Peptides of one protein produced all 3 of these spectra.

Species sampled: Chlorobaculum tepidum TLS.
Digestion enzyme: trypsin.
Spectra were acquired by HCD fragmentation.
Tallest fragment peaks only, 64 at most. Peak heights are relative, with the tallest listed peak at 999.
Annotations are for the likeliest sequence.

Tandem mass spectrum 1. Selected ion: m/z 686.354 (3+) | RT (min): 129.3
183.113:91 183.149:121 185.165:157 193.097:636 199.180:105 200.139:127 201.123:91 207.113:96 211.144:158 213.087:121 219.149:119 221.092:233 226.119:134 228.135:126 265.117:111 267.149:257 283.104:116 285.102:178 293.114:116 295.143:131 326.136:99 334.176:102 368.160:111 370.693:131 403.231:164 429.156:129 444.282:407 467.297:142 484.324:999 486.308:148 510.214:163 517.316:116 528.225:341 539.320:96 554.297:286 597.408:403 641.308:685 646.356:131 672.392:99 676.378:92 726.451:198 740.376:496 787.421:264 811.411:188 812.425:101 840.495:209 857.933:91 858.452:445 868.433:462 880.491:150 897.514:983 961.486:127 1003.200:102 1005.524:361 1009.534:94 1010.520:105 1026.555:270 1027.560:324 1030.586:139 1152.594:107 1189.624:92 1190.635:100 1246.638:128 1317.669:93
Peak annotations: 183.149 [internal LP-CO] | 211.144 [internal LP] | 228.135 [internal VAG] | 265.117 [internal YE-CO] | 285.102 [b2] | 293.114 [internal YE] | 370.693 [b7++] | 429.156 [b4] | 467.297 [y4-NH3] | 484.324 [y4] | 510.214 [b5-H2O] | 528.225 [b5] | 597.408 [y5] | 641.308 [b6] | 676.378 [b7-CH4SO] | 726.451 [y6] | 740.376 [b7] | 811.411 [b8] | 840.495 [y7] | 868.433 [b9] | 880.491 [y8-NH3] | 897.514 [y8] | 1009.534 [y9-NH3] | 1026.555 [y9] | 1027.560 [y9 isotope] | 1189.624 [y10] | 1190.635 [y10 isotope] | 1246.638 [y11] | 1317.669 [y12]
Peptide call: M(ox)HGSVIVAGYEGNELPLVR, probability 0.99
Apparently also in the isolation window: GYFFADVEPTVK [z=2] - 221.092 [b2] | 368.160 [b3] | 444.282 [y4] | 672.392 [y6] | 787.421 [y7] | 858.452 [y8] | 1005.524 [y9] | 1152.594 [y10]

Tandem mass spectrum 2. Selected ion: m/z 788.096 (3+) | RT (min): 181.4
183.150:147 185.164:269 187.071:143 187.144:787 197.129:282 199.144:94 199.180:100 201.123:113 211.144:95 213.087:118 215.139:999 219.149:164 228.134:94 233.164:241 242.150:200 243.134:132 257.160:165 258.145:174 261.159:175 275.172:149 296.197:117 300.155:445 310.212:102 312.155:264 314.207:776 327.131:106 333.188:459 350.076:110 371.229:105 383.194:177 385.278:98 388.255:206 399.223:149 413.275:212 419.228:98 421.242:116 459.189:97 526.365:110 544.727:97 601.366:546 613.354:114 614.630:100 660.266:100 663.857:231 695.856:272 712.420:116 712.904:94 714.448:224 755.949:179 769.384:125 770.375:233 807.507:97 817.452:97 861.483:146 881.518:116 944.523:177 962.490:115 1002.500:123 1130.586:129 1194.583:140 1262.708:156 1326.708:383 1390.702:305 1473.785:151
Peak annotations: 187.071 [internal GE] | 187.144 [a2] | 197.129 [b2-H2O] | 199.144 [internal VV] | 215.139 [b2] | 228.134 [internal IGG] | 233.164 [internal IF-CO] | 242.150 [internal LQ] | 243.134 [internal EI] | 257.160 [y2-H2O] | 258.145 [y2-NH3] | 261.159 [internal IF] | 275.172 [y2] | 296.197 [b3-H2O] | 300.155 [internal LGE] | 312.155 [internal PVD] | 314.207 [b3] | 371.229 [y3-NH3] | 383.194 [internal PVDA] | 385.278 [a4] | 388.255 [y3] | 399.223 [internal VLGE] | 413.275 [b4] | 526.365 [b5] | 601.366 [y6] | 663.857 [y13-CH4SO++] | 695.856 [y13++] | 712.420 [b7] | 714.448 [y7] | 769.384 [y14++] | 861.483 [y8] | 944.523 [y9-CH4SO] | 1130.586 [y11-CH4SO] | 1194.583 [y11] | 1326.708 [y13-CH4SO] | 1390.702 [y13]
Peptide call: TLVVLGEIFPVDAM(ox)M(ox)IGGVLQK, probability 0.99

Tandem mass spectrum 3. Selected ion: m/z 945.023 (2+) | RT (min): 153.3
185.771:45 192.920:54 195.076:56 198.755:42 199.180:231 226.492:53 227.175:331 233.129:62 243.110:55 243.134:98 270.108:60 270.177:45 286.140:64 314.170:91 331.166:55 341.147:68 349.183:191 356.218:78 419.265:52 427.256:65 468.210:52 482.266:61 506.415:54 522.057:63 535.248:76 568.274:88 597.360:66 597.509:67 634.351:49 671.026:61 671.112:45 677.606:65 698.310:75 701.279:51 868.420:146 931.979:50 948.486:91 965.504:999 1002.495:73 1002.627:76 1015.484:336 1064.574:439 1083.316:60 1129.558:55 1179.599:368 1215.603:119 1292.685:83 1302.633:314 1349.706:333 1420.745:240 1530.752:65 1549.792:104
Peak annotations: 199.180 [a2] | 227.175 [b2] | 243.134 [internal LE] | 286.140 [internal GLD] | 314.170 [internal LEA] | 356.218 [internal LLE] | 427.256 [internal LLEA] | 597.360 [b6] | 634.351 [y6] | 948.486 [y9-NH3] | 965.504 [y9] | 1064.574 [y10] | 1179.599 [y11] | 1292.685 [y12] | 1349.706 [y13] | 1420.745 [y14] | 1549.792 [y15]
Peptide call: LLLEAGLDVPYASTSIAR, probability 0.99
Apparently also in the isolation window: ETGANISSIFGLYADSSR [z=2] - 349.183 [y3] | 535.248 [y5] | 698.310 [y6] | 868.420 [y8] | 1015.484 [y9] | 1215.603 [y11] | 1302.633 [y12]

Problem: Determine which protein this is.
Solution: Chlorophyllide reductase, BchY subunit (bchY, Q8KBG1).

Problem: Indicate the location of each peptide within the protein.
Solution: TLVVLGEIFPVDAMMIGGVLQK (150-171), MHGSVIVAGYEGNELPLVR (269-287), LLLEAGLDVPYASTSIAR (288-305).

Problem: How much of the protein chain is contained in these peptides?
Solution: 14%, that is 59 of 407 residues.